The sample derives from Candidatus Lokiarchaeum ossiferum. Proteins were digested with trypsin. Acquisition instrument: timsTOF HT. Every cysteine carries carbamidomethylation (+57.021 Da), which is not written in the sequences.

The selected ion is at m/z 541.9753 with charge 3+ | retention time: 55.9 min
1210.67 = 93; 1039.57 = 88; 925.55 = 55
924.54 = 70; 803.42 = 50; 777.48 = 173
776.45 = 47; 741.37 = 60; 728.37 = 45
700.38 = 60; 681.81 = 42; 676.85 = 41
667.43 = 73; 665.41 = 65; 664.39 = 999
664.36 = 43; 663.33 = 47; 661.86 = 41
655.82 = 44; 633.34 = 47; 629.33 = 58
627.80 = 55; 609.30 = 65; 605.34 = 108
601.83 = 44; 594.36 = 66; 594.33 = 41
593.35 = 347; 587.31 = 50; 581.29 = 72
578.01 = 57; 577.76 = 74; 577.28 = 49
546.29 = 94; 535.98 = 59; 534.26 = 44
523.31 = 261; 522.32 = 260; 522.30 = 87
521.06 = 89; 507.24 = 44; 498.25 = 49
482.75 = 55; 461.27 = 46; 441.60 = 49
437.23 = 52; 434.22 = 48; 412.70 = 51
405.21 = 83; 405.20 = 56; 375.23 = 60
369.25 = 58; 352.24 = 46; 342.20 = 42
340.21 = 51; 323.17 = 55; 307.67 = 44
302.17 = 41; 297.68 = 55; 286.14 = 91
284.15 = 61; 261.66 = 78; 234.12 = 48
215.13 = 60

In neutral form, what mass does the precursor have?
M = (m/z − 1.00728) × 3 = 1622.904 Da.

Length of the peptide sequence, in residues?
A total of 15 residues.

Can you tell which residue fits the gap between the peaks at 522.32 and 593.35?
The step is 71.03; alanine (A) has residue mass 71.04 and matches it.

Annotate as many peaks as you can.
ion	m/z
y6	664.39
y5	593.35
y4	522.32
y7	777.48
y11^2	605.34
y9	1039.57
y4^2	261.66
y8	924.54
b7	700.38
p-18^3	535.98
b3	302.17

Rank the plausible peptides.
LSTLGLDFIAAPHLR (almost certain, 99%)

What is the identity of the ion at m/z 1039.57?
m/z 1039.57 is identified as y9, representing the last 9 residues (DFIAAPHLR), charge 1+.

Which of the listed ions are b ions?
b3 and b7.

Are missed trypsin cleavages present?
It has none.

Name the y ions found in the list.
y4, y5, y6, y7, y8, y9 and y11.